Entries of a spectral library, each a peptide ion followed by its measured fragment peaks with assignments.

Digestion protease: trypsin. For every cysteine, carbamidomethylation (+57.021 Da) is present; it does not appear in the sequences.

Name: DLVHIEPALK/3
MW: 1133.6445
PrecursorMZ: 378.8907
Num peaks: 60
81.59 18
84.05 109 imm(E-H2O)
84.08 269 imm(K-NH3)
86.10 825 imm(L/I)
88.04 41 a1
89.06 21
102.06 105 imm(E)
105.38 19
110.07 428 imm(H)
113.11 20
117.41 20
120.08 191
129.10 253 y1-H2O
130.09 230 y1-NH3
136.08 115
141.10 119 int PA-CO
143.12 144
147.11 275 y1
149.02 25
164.12 23
166.06 85
169.10 113 int PA
175.12 23
181.11 23
183.11 86
183.15 31
187.21 22
201.12 999 a2
209.10 34
209.14 36 int VH-CO
214.65 25 y4^2
220.11 77
223.16 38 int HI-CO
228.14 20
229.12 28 b2
230.15 28
237.14 260 int VH
251.15 35 int HI
260.20 133 y2
276.01 20
282.18 28 int PAL
289.01 19
294.18 22
316.46 20
331.24 37 y3
332.64 19
350.22 79 int LVH
404.24 210 y7^2
428.29 280 y4
430.21 24
453.78 88 y8^2
465.25 22 b4
479.26 41 int VHIE
494.23 44
539.32 97 y5-H2O
540.31 25
557.33 24 y5
618.82 31
662.38 28
670.42 178 y6
Assignment confidence: near certain, 99%

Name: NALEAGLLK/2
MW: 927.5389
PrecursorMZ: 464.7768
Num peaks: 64
70.03 70
70.07 424
72.08 840
74.06 110
84.05 98 imm(E-H2O)
84.08 249 imm(K-NH3)
86.10 868 imm(L/I)
87.06 226 a1
88.04 300
98.02 68
99.06 88
100.11 57
101.07 37
104.05 62
110.07 96
113.07 134
120.08 175
129.10 364 y1-H2O
130.09 278 y1-NH3
136.08 167
141.07 386
143.12 59
147.11 422 y1
153.10 58
157.13 123
158.09 999 a2
159.09 94 a2 13C
169.13 68
173.13 60
186.09 417 b2
195.11 53
197.13 105
201.11 100
201.12 35
215.14 65 int LE-CO
237.12 63
240.13 70
243.13 84 int LE
254.15 74
260.20 175 y2
262.14 98
265.12 72
281.16 64 b3-H2O
282.15 66 b3-NH3
295.16 69
299.17 201 b3
319.11 120
319.16 298
325.19 36
353.18 58
357.16 80
371.19 96 int LEAG
390.20 551
412.75 70
430.30 144 y4
438.19 60
447.75 93
456.28 73
484.28 85
489.27 126
501.34 342 y5
612.37 123 y6-H2O
630.38 473 y6
743.47 83 y7
Assignment confidence: near certain, 99%